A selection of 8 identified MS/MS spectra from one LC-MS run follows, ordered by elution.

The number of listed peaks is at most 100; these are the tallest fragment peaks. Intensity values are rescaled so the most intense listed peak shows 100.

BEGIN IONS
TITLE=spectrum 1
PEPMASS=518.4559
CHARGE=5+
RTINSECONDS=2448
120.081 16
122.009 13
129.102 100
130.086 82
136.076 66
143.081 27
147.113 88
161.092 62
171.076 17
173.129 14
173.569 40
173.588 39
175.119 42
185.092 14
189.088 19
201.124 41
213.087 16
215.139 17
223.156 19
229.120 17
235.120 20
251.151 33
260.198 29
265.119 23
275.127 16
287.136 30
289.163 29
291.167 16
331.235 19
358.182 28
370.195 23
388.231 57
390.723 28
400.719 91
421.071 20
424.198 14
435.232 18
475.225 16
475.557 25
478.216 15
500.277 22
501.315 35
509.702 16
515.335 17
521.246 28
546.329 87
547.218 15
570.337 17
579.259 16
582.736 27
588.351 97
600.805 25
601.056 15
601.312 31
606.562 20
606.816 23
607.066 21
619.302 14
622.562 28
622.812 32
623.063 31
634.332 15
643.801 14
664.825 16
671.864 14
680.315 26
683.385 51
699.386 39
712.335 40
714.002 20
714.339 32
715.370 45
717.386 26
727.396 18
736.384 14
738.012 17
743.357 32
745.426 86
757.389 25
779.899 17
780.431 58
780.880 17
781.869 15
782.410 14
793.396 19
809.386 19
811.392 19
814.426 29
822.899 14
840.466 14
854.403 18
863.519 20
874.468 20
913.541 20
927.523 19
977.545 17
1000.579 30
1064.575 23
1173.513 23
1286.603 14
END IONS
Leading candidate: TSNRPLM(ox)VIHHLDEC(mmts)PHSQALK
Match confidence: 90%
Chemical formula: C109H178N34O33S3
Matched intensity: 33%
Bonds covered: 10 of 21
Ion assignments:
ion	m/z
y1	147.113
y2	260.198
y3	331.235
y5	546.329
y6	683.385
y7	780.431
y7^2	390.723
y10	1173.513
y11	1286.603
y11^2	643.801
y12^2	712.335
y12^3	475.225
b2	189.088
y1-H2O	129.102
y1-NH3	130.086
b2-H2O	171.076
b12-H2O^2	699.386
b13-NH3^2	757.389
a2	161.092
int(SQA)	287.136
int(SNR)	358.182
int(HSQA)	424.198
int(PHSQA)	521.246
int(PLM(ox)VI)	570.337
int(PHSQAL)	634.332
y12^3 M+1	475.557

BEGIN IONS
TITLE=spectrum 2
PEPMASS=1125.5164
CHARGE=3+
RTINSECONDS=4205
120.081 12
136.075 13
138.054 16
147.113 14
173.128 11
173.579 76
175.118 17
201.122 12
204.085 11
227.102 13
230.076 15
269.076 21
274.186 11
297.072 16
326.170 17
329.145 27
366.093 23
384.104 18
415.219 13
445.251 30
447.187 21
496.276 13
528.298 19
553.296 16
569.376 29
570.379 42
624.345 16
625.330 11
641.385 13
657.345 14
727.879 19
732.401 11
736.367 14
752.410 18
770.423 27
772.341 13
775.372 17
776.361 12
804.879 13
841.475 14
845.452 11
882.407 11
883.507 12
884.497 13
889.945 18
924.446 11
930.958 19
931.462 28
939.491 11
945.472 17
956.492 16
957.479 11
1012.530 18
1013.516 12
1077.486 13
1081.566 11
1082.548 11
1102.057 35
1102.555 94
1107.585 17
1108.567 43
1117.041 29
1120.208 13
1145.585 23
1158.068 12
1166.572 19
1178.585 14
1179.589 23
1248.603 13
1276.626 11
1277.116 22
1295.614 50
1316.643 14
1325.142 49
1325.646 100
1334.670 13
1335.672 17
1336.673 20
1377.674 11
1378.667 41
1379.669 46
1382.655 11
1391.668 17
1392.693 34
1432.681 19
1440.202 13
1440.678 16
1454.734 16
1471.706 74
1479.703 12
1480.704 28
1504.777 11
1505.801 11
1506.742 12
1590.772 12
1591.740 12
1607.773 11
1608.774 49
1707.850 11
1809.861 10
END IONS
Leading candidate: C(mmts)FSIDNPGYEPEVVAVHPGGDTVAVGGTDGNVR
Match confidence: 99%
Chemical formula: C144H220N40O50S2
Matched intensity: 38%
Bonds covered: 17 of 32
Ion assignments:
ion	m/z
y1	175.118
y2	274.186
y4	445.251
y8	775.372
y10	945.472
y12	1145.585
y16	1471.706
y16^2	736.367
y17	1608.774
y17^2	804.879
y18	1707.850
y19^2	889.945
y20^2	939.491
y23^2	1102.057
y24^2	1166.572
y26^2	1276.626
y27^2	1325.142
b2	297.072
b3	384.104
y17-H2O	1590.772
y17-NH3	1591.740
y20-NH3^2	930.958
y24-NH3^2	1158.068
y27-NH3^2	1316.643
b3-H2O	366.093
a2	269.076
int(GGD)	230.076
int(PEV)	326.170
int(PGYE)	447.187
int(PEVVA)	496.276
imm(F)	120.081
imm(Y)	136.075
y20-NH3^2 M+1	931.462
y27^2 M+1	1325.646

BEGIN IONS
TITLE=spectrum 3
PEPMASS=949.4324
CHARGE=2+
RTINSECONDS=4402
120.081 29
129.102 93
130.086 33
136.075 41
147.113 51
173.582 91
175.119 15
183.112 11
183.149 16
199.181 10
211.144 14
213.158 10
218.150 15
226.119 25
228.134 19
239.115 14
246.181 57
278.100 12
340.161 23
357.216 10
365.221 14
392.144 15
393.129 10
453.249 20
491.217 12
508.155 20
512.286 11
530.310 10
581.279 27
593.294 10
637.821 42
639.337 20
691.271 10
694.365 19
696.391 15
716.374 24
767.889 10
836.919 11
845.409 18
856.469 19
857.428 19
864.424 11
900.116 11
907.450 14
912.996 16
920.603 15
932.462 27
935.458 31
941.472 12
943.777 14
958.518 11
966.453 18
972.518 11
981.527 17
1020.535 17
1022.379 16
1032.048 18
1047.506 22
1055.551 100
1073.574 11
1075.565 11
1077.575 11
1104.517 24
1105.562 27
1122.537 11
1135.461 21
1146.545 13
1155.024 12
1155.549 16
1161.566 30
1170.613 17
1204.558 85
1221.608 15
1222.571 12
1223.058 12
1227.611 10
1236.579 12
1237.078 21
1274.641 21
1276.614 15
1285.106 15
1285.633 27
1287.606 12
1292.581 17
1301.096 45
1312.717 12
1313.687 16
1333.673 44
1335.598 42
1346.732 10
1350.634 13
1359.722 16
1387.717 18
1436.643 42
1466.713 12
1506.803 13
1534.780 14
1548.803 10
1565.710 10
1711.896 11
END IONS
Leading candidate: FSVQTMC(mmts)PIEGEGNIAR
Match confidence: 99%
Chemical formula: C79H128N22O26S3
Matched intensity: 18%
Bonds covered: 9 of 16
Ion assignments:
ion	m/z
y1	175.119
y5	530.310
y7	716.374
y8	845.409
y9	958.518
y10	1055.551
y11	1204.558
y12	1335.598
y13	1436.643
y9-NH3	941.472
imm(F)	120.081

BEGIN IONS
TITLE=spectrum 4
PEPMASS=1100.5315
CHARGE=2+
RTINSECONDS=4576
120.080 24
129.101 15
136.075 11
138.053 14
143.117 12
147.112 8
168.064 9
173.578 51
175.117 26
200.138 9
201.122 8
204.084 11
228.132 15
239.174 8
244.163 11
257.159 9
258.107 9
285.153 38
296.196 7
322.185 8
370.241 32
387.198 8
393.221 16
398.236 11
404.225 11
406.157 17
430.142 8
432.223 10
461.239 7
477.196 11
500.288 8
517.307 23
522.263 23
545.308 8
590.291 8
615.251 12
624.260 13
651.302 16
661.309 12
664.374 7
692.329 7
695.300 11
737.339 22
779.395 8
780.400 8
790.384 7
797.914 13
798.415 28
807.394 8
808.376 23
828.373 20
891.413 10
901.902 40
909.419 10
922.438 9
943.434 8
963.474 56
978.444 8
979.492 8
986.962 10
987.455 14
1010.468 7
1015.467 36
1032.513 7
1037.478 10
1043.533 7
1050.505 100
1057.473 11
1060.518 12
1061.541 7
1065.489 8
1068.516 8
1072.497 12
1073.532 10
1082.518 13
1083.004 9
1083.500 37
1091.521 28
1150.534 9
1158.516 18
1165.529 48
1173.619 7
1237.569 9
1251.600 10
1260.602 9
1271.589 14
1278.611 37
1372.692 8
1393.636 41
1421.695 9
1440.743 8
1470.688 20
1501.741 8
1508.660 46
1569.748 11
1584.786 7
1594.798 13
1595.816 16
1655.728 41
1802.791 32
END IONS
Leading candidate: GIGGIFFDDLDSPSKEEAFR
Match confidence: 99%
Chemical formula: C99H146N24O33
Matched intensity: 55%
Bonds covered: 17 of 19
Ion assignments:
ion	m/z
y1	175.117
y2	322.185
y3	393.221
y4	522.263
y5	651.302
y6	779.395
y8	963.474
y9	1050.505
y10	1165.529
y11	1278.611
y12	1393.636
y13	1508.660
y14	1655.728
y14^2	828.373
y15	1802.791
y15^2	901.902
y17^2	986.962
y18^2	1015.467
b3	228.132
b4	285.153
b5	398.236
b6	545.308
b8	807.394
b9	922.438
b11	1150.534
b12	1237.569
y9-H2O	1032.513
y11-H2O	1260.602
y17-NH3^2	978.444
a2	143.117
a3	200.138
a4	257.159
a5	370.241
a6	517.307
prec-H2O^2	1091.521
int(EEAF)	477.196
imm(F)	120.080
y6 M+1	780.400

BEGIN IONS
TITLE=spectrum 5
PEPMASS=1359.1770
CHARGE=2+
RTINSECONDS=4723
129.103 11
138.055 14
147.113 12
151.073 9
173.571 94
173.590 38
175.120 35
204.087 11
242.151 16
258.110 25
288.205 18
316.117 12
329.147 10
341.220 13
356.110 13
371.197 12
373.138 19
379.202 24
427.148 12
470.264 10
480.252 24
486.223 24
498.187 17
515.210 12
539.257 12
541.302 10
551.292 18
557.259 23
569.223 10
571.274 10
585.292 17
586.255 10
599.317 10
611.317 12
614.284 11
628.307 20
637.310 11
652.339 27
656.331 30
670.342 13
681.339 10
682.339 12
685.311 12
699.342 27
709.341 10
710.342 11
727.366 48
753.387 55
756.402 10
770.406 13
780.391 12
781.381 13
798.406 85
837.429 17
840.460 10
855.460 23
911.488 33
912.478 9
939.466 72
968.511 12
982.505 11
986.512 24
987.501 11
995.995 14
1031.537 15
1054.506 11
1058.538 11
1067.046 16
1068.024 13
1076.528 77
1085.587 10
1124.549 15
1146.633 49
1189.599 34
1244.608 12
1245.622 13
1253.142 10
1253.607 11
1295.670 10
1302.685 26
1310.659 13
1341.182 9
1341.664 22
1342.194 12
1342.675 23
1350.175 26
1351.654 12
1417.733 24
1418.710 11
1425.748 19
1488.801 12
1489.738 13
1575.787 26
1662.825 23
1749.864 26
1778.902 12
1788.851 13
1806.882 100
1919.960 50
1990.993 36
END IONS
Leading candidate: VLQEDAAALGSSSADLLHWTTATTMK
Match confidence: 99%
Chemical formula: C117H189N31O41S
Matched intensity: 58%
Bonds covered: 21 of 25
Ion assignments:
ion	m/z
y1	147.113
y3	379.202
y4	480.252
y5	551.292
y6	652.339
y7	753.387
y8	939.466
y9	1076.528
y10	1189.599
y11	1302.685
y12	1417.733
y14	1575.787
y15	1662.825
y16	1749.864
y17	1806.882
y18	1919.960
y19	1990.993
y19^2	995.995
y20^2	1031.537
y21^2	1067.046
y22^2	1124.549
b3	341.220
b4	470.264
b5	585.292
b6	656.331
b7	727.366
b8	798.406
b9	911.488
b10	968.511
b18	1778.902
y1-H2O	129.103
y17-H2O	1788.851
y19-NH3^2	987.501
y21-NH3^2	1058.538
y24-NH3^2	1244.608
b7-NH3	710.342
b8-H2O	780.391
b8-NH3	781.381
a8	770.406
prec-H2O^2	1350.175
int(LQ)	242.151
int(QE)	258.110
int(EDA)	316.117
int(DAAA)	329.147
int(LQE)	371.197
int(QED)	373.138
int(LQED)	486.223

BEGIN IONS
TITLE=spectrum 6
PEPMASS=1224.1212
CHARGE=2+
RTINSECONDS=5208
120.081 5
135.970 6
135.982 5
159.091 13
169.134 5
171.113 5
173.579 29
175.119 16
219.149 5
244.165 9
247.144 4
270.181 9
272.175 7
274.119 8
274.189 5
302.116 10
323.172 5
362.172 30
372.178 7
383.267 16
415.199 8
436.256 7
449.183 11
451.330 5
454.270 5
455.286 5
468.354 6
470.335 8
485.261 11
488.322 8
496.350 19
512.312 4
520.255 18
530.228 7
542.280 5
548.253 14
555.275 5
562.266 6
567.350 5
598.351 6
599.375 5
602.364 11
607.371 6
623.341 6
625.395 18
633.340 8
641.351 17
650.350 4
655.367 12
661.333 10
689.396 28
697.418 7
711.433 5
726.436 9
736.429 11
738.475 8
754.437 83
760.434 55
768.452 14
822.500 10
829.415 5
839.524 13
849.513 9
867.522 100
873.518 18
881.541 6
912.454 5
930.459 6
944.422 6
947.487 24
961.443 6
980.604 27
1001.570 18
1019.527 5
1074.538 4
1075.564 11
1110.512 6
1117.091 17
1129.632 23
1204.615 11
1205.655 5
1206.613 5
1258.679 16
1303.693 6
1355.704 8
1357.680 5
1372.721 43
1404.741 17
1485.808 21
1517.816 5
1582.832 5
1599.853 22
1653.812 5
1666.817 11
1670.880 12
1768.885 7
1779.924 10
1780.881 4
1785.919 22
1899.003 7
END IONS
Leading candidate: VFDWIDANLNEQQIASNTLVR isolated at M+1
Match confidence: 90%
Chemical formula: C108H168N30O35
Matched intensity: 40%
Bonds covered: 18 of 20
Ion assignments:
ion	m/z
y1	175.119
y2	274.189
y4	488.322
y5	602.364
y6	689.396
y7	760.434
y8	873.518
y9	1001.570
y10	1129.632
y11	1258.679
y12	1372.721
y13	1485.808
y14	1599.853
y15	1670.880
y16	1785.919
y17	1899.003
b2	247.144
b3	362.172
b4	548.253
b5	661.333
b8	961.443
b9	1074.538
y12-NH3	1355.704
y14-NH3	1582.832
y16-NH3	1768.885
b8-NH3	944.422
a2	219.149
a4	520.255
a5	633.340
int(DWI)	415.199
int(FDW)	449.183
int(DWID)	530.228
int(FDWI)	562.266
imm(F)	120.081
imm(W)	159.091

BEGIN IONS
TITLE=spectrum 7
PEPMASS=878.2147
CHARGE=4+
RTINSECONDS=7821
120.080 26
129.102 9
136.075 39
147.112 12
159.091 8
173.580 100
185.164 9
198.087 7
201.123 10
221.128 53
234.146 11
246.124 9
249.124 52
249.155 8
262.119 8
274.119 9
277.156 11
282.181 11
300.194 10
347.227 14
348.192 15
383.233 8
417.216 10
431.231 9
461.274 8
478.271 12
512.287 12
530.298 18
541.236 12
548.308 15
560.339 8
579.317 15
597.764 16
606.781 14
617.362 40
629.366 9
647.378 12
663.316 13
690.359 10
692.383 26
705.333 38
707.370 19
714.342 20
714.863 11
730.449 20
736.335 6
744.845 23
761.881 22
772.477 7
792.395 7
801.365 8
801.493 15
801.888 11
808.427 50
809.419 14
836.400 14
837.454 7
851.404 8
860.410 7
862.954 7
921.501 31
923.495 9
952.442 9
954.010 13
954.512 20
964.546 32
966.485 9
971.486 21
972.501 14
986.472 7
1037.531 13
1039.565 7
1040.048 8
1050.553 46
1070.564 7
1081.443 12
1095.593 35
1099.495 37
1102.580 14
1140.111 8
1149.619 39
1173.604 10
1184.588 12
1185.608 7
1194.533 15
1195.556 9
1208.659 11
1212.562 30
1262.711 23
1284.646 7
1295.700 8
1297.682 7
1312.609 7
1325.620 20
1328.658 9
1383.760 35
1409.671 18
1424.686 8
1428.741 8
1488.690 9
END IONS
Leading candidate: TFVSLVPTSAHTGDGMGSLIYLLVELTQTMLSK
Match confidence: 99%
Chemical formula: C157H257N37O49S2
Matched intensity: 35%
Bonds covered: 16 of 32
Ion assignments:
ion	m/z
y1	147.112
y2	234.146
y3	347.227
y4	478.271
y5	579.317
y6	707.370
y7	808.427
y8	921.501
y9	1050.553
y10	1149.619
y11	1262.711
y22^2	1185.608
b2	249.124
b3	348.192
b5	548.308
b6	647.378
y1-H2O	129.102
y6-NH3	690.359
y19-H2O^2	1040.048
b4-H2O	417.216
b5-H2O	530.298
b6-H2O	629.366
b16-H2O^2	792.395
a2	221.128
int(VSL-H2O)	282.181
int(VSL)	300.194
imm(F)	120.080
imm(Y)	136.075
Probable co-eluting peptide: LPSFSSSYTELQSIMYALGVGASVK [z=3] - y5 461.274, y6 560.339, y7 617.362, y8 730.449, y10 964.546, y11 1095.593, b10 1099.495, y13 1295.700

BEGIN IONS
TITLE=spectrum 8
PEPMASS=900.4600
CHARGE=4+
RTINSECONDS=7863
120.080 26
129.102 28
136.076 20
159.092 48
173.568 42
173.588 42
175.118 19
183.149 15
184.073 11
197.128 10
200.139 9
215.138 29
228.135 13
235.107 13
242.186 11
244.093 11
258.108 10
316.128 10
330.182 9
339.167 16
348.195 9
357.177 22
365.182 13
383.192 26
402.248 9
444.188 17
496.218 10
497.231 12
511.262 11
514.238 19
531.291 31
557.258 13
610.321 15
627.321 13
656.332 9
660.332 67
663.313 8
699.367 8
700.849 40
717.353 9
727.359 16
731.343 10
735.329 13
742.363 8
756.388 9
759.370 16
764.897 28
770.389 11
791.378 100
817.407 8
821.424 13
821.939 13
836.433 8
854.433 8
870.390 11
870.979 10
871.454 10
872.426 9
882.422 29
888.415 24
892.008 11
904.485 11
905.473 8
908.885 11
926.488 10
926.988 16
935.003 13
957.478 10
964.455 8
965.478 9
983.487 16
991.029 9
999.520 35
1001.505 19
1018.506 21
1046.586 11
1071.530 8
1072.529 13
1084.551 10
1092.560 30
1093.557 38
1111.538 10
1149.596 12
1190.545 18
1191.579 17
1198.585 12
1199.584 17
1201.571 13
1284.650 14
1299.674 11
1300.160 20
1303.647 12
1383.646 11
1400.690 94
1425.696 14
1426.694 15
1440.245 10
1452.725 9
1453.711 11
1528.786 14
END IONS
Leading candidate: EIGTMIDQIAETLWEQVLKPLGDNLMEENIR
Match confidence: 99%
Chemical formula: C157H256N40O52S2
Matched intensity: 55%
Bonds covered: 19 of 30
Ion assignments:
ion	m/z
y1	175.118
y3	402.248
y4	531.291
y5	660.332
y6	791.378
y8	1018.506
y10	1190.545
y11	1303.647
y12	1400.690
y12^2	700.849
y13	1528.786
y13^2	764.897
y14^2	821.424
y15^2	870.979
y16^2	935.003
y17^2	999.520
y18^2	1092.560
y22^2	1299.674
y23^3	904.485
b8	888.415
b9	1001.505
b10	1072.529
b11	1201.571
y12-NH3	1383.646
y13-NH3^2	756.388
y16-NH3^2	926.488
b4-H2O	383.192
b5-H2O	514.238
b6-H2O	627.321
b8-H2O	870.390
b9-H2O	983.487
a2	215.138
int(QV-CO)	200.139
int(QV)	228.135
int(LK)	242.186
int(DQ)	244.093
int(EQ)	258.108
int(WE)	316.128
int(IDQ)	357.177
int(WEQ)	444.188
int(PLGDNL)	610.321
imm(W)	159.092
y16-NH3^2 M+1	926.988

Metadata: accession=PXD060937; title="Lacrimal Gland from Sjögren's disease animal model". Species sampled: Mus musculus. Proteolysis: trypsin. Mass spectrometer Orbitrap Fusion ETD, fragmentation HCD.